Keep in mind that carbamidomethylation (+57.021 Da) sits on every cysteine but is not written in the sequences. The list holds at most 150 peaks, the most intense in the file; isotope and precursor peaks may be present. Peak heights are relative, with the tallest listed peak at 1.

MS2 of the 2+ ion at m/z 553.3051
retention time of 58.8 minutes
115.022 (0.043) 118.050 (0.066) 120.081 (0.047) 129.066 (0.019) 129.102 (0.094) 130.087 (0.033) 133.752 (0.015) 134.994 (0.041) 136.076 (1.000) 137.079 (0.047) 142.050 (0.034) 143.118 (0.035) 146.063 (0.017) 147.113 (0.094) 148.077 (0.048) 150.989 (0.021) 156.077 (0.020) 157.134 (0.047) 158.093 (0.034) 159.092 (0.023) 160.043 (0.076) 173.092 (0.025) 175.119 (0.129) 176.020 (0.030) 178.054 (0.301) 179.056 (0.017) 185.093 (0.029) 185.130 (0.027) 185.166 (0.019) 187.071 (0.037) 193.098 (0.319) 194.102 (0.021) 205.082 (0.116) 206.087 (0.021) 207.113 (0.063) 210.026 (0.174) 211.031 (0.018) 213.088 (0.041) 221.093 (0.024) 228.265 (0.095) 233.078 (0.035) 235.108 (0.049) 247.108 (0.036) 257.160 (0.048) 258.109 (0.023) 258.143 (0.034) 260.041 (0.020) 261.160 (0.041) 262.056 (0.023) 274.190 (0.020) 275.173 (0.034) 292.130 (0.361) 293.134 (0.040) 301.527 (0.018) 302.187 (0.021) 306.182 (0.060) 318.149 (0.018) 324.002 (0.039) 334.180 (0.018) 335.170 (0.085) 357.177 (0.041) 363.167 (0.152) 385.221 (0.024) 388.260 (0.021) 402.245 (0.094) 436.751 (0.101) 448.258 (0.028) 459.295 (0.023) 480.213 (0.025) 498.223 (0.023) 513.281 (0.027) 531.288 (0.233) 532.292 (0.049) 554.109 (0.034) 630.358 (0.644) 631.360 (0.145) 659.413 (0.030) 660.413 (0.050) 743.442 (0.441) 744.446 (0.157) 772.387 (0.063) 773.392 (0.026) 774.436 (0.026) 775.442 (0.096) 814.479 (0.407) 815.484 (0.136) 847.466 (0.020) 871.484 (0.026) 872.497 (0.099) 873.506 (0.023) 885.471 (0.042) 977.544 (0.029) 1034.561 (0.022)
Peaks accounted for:
175.12: y1 +R
274.19: y2 +V
402.25: y3 +Q
531.29: y4 +E
630.36: y5 +V
743.44: y6 +L
363.17: b3 +FNT
158.09: y1-NH3
257.16: y2-NH3
385.22: y3-NH3
513.28: y4-H2O
335.17: a3
357.18: internal VEQ
120.08: immonium F
532.29: y4 M+1
631.36: y5 M+1
744.45: y6 M+1
Best hit: FNTLVEQVR
Reliability: 0.99
Theoretical neutral mass: 1104.5928 Da; Error: +2.6 ppm; Bonds covered: 6 of 8; Observed mass: 1104.596 Da

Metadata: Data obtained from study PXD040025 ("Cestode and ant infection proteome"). The origin of the sample is Temnothorax nylanderi. Protease: trypsin. Spectra were acquired by HCD fragmentation; the instrument was Q Exactive HF.